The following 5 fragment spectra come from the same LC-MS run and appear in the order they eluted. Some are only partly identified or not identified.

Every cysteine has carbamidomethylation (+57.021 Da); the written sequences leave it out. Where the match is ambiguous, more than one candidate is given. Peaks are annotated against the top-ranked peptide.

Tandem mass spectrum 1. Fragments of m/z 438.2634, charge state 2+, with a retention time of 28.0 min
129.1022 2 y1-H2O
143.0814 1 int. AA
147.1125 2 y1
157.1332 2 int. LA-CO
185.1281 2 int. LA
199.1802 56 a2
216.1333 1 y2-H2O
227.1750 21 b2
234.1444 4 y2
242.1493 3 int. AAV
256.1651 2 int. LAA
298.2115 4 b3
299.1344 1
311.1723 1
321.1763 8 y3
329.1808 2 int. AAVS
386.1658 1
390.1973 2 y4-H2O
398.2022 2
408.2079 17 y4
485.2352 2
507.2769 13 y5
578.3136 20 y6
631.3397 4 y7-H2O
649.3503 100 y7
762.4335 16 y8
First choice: LLAAVSSSK
Conf.: confident, 99%
Lower-ranked matches: none
Monoisotopic mass: 874.5124 Da | Error: -0.2 ppm

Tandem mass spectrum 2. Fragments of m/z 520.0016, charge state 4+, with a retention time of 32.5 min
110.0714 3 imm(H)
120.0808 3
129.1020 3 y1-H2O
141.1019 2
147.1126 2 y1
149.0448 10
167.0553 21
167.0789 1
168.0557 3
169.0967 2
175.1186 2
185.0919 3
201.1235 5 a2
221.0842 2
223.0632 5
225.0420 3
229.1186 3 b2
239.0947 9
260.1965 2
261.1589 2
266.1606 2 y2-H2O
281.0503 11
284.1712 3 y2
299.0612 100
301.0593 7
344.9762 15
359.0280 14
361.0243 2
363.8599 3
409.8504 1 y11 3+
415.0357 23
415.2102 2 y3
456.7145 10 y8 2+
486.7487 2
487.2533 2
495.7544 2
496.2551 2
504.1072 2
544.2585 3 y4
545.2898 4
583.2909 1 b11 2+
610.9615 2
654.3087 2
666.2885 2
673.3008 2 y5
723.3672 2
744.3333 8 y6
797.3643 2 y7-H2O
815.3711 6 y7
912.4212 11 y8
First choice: VEEGHGKLPSMPAAEEMHK
Conf.: confident, 99%
Lower-ranked matches: none
Monoisotopic mass: 2075.9768 Da | Error: +0.2 ppm

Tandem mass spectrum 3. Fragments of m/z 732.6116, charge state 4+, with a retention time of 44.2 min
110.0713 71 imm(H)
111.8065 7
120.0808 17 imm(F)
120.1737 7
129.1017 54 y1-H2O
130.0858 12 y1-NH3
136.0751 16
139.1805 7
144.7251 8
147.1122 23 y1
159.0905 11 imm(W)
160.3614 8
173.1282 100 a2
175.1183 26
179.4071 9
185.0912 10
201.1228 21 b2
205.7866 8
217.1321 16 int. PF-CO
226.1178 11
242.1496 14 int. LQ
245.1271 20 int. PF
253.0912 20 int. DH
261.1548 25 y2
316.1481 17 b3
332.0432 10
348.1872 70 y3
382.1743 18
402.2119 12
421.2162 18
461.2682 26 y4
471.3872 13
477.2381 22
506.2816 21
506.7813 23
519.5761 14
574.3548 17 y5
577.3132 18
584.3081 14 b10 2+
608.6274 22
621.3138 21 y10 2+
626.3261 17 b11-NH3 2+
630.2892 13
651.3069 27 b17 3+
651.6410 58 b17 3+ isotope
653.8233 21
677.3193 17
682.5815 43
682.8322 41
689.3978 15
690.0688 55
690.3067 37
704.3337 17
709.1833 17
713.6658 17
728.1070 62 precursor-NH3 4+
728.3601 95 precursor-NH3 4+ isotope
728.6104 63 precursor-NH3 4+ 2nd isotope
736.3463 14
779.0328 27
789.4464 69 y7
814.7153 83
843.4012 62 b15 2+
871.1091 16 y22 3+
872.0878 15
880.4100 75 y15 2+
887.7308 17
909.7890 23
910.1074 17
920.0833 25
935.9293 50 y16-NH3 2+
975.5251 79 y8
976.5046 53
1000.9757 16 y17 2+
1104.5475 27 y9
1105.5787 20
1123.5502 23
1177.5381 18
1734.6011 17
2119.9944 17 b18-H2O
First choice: SLDHTKPFLQTSDSQHEWSQLLSNK as its M+1 isotope
Conf.: likely, 75%
Lower-ranked matches: SLDHTKPFLQ(+0.98)TSDSQHEWSQLLSNK (unlikely, 10%)

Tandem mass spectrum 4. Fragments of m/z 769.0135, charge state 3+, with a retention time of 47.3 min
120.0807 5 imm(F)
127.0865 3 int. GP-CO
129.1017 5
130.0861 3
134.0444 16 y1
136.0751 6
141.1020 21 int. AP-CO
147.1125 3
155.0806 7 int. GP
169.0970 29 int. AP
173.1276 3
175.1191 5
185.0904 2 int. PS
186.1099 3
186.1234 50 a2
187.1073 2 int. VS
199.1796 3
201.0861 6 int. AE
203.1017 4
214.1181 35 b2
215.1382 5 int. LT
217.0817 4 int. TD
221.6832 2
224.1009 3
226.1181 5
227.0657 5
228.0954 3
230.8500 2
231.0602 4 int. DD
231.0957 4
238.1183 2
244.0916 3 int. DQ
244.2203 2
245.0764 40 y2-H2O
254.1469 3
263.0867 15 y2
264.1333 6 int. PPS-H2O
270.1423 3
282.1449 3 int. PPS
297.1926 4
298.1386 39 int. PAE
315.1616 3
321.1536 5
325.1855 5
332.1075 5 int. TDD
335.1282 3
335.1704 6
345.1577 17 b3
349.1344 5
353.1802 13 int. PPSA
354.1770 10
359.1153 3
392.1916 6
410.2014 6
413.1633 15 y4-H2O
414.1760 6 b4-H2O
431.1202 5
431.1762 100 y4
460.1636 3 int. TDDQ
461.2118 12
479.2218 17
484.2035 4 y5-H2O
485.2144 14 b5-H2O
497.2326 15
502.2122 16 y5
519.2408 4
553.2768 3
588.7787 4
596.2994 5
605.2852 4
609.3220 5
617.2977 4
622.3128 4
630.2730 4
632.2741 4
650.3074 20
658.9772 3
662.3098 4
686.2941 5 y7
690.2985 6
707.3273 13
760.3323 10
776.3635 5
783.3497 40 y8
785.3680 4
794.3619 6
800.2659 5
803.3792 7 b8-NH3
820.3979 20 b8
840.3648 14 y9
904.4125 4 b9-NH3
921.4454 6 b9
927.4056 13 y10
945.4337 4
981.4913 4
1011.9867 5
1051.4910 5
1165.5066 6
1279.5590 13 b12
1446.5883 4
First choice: NVMSAFGLTDDQVSGPPSAPAED
Conf.: confident, 99%
Lower-ranked matches: none
Monoisotopic mass: 2304.0216 Da | Error: -1.3 ppm

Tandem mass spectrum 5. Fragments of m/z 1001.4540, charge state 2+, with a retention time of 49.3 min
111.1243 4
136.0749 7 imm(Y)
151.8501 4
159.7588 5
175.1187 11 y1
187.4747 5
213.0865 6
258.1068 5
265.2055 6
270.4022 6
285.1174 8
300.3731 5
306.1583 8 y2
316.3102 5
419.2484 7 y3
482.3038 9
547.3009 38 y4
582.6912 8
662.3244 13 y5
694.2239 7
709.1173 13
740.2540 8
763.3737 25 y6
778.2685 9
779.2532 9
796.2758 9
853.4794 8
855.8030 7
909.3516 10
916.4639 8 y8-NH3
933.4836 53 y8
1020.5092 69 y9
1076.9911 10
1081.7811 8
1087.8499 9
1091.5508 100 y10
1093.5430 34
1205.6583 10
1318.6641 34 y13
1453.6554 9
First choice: CTVYCGGIASGLTDQLMR
Conf.: probable, 90%
Lower-ranked matches: none
Monoisotopic mass: 2000.9118 Da | Error: -9.2 ppm

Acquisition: Taxonomy: Homo sapiens. Peptides were fragmented with HCD.